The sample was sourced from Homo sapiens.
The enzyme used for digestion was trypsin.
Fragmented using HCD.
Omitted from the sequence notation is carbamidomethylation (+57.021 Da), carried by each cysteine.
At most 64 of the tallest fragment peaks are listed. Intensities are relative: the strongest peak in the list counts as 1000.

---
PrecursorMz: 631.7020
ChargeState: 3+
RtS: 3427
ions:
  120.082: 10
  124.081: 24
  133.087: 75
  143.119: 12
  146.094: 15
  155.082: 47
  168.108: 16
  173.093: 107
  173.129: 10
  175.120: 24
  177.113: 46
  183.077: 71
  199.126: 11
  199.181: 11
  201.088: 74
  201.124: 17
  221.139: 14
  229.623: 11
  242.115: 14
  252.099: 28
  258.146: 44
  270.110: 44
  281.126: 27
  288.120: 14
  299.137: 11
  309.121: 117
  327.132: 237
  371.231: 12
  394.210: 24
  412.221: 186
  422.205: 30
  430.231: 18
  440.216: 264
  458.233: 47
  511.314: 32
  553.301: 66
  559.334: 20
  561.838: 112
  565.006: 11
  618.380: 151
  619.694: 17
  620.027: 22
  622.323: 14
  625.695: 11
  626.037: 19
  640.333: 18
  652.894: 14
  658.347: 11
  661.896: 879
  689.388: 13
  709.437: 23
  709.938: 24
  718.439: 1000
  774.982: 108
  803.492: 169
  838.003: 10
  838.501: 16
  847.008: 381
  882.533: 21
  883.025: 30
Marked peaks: {"y1 +R": 175.120, "y8^2": 511.314, "y9^2 +T": 561.838, "y10^2 +L": 618.380, "y11^2 +S": 661.896, "y12^2 +L": 718.439, "y13^2 +L": 774.982, "y14^2 +G": 803.492, "y15^2 +S": 847.008, "y15^3": 565.006, "y16^2 +A": 882.533, "b2 +EA": 201.088, "b3 +S": 288.120, "b7": 658.347, "y11-18^2": 652.894, "y12-18^2": 709.437, "y15-18^2": 838.003, "y15-17^2": 838.501, "b2-18": 183.077, "b3-18": 270.110, "b4-18": 327.132, "b5-18": 440.216, "b6-18": 553.301, "b7-18": 640.333, "a2": 173.093, "precursor-18^3": 625.695, "int LS-28": 173.129, "int LS": 201.124, "int SGL": 258.146, "int SGLL": 371.231, "y12-18^2 iso1": 709.938}
Peptide matches: {"EASGLLSLTSTLYLRLR": "99%"}
PTMs: none | Calculated monoisotopic mass: 1892.0731 Da | Error: +5.8 ppm | Share of listed intensity explained: 81% | Cleavages seen: 10 of 16 | Protein match: Basal cell adhesion molecule (BCAM, P50895) | Position in protein: 211-227 | Measured neutral mass: 1892.084 Da